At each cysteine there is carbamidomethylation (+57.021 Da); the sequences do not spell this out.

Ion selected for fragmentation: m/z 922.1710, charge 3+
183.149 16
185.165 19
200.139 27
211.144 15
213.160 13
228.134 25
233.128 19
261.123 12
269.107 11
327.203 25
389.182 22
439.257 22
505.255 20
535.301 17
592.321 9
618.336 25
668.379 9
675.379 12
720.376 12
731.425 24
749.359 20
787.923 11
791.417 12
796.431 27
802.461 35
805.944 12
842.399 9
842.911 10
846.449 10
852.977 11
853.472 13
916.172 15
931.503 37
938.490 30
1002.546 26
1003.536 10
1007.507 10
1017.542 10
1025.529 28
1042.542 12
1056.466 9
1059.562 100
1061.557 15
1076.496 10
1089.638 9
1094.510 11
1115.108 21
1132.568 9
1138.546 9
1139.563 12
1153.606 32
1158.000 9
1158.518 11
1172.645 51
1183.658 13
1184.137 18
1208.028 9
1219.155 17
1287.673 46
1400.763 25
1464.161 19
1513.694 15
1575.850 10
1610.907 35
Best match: NLVAHGQAFSKPILDLGAEALIMQAR isolated at M+1
Estimated probability: 90%
Modified residues: none
Formula: C123H203N35O35S
Theoretical neutral mass: 2762.4902 Da
From protein: Armadillo repeat-containing protein 6 (ARMC6, Q6NXE6)
Protein's organism: Homo sapiens
Measured neutral mass: 2763.491 Da (M+1 peak)
Matched peaks: {"internal PI-CO": 183.149, "internal LV-CO": 185.165, "a2+": 200.139, "internal PI": 211.144, "internal LV": 213.160, "b2+": 228.134, "b3+": 327.203, "internal PILD": 439.257, "y4+": 505.255, "b5+": 535.301, "b6+": 592.321, "y5+": 618.336, "b7+": 720.376, "y6+": 731.425, "b15-NH3++": 787.923, "b8+": 791.417, "b15++": 796.431, "y7+": 802.461, "y15++": 805.944, "b16++": 852.977, "b16++ M+1": 853.472, "parent-NH3+++": 916.172, "y8+": 931.503, "b9+": 938.490, "y9+": 1002.546, "b10-H2O+": 1007.507, "b10+": 1025.529, "y10-NH3+": 1042.542, "y10+": 1059.562, "y21++": 1115.108, "b11+": 1153.606, "y11+": 1172.645, "y23++": 1219.155, "y12+": 1287.673, "y13+": 1400.763, "y15+": 1610.907}

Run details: The origin of the sample is Homo sapiens. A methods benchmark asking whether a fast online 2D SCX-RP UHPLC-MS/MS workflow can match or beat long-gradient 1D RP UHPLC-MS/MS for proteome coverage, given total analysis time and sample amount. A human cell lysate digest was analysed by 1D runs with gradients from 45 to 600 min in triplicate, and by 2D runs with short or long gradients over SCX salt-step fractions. The proteins had been digested by trypsin. Dissociation method: HCD.